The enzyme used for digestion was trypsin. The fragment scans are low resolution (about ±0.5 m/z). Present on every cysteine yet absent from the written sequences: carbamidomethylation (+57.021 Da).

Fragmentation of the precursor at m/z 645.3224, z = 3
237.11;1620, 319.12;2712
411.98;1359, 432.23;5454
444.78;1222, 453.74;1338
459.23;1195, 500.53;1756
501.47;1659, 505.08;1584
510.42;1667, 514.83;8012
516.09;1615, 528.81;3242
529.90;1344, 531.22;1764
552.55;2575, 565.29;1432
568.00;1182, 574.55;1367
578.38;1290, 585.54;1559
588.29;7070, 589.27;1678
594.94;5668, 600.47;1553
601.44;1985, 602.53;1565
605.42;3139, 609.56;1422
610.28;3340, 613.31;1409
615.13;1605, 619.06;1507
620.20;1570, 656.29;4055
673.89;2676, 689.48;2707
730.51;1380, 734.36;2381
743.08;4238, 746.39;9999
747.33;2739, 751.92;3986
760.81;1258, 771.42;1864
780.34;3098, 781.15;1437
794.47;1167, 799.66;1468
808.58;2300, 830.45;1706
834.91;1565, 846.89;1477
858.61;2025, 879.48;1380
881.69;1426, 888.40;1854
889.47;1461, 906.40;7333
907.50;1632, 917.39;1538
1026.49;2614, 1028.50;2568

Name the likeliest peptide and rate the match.
GGRPAGSSTSGLCGTGVLGSR - 99%

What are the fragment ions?
319.12 (y3) | 432.23 (y4) | 531.22 (y5) | 588.29 (y6) | 689.48 (y7) | 746.39 (y8) | 906.40 (y9) | 453.74 (y9++) | 510.42 (y10++) | 771.42 (b9) | 1028.50 (b12) | 514.83 (b12++) | 594.94 (b13++) | 673.89 (b15++) | 751.92 (b17++) | 808.58 (b18++) | 888.40 (y9-H2O) | 565.29 (b7-H2O) | 743.08 (b17-H2O++) | 589.27 (y6 iso1) | 747.33 (y8 iso1) | 907.50 (y9 iso1)

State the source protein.
Proline-rich coiled-coil 2B (Prrc2b, F8WHT3, Mus musculus), residues 1092 to 1112.